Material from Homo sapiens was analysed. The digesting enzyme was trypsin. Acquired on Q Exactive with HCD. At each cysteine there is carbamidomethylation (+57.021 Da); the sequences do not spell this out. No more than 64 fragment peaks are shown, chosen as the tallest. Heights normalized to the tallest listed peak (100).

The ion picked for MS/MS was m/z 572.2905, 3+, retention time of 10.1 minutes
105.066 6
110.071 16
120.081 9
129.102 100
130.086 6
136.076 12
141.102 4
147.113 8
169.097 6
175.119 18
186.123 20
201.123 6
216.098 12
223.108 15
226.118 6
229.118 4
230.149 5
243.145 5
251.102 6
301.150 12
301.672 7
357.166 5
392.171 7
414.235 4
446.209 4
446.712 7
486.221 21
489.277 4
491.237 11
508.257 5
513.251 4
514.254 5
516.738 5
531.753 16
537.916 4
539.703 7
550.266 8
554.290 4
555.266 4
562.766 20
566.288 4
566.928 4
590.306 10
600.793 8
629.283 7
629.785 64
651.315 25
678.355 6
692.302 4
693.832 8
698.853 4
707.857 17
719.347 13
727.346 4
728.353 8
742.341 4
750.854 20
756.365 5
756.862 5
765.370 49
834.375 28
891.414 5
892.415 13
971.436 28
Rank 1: GKDITTKHDEVVCGR
Probability correct: 0.99
Mods: only the fixed ones
Formula: C70H119N23O25S
Monoisotopic mass: 1713.8468 Da
Explained intensity: 43%
Protein: Serine/threonine-protein kinase RIO3 (RIOK3, O14730)
Peak annotations: Imm-H = 110.07; b2-NH3 = 169.10; y1 = 175.12; b2 = 186.12; internal-DI-CO = 201.12; internal-DI = 229.12; internal-TK = 230.15; b3 = 301.15; y3 = 392.17; b4 = 414.24; y8^2 = 486.22; y4 = 491.24; y9^2 = 550.27; p-H2O^3 = 566.29; y5 = 590.31; y10^2 = 600.79; y11^2 = 651.32; y12-H2O^2 = 698.85; y12^2 = 707.86; y6 = 719.35; y13-H2O^2 = 756.37; y13-NH3^2 = 756.86; y13^2 = 765.37; y7 = 834.38; y8 = 971.44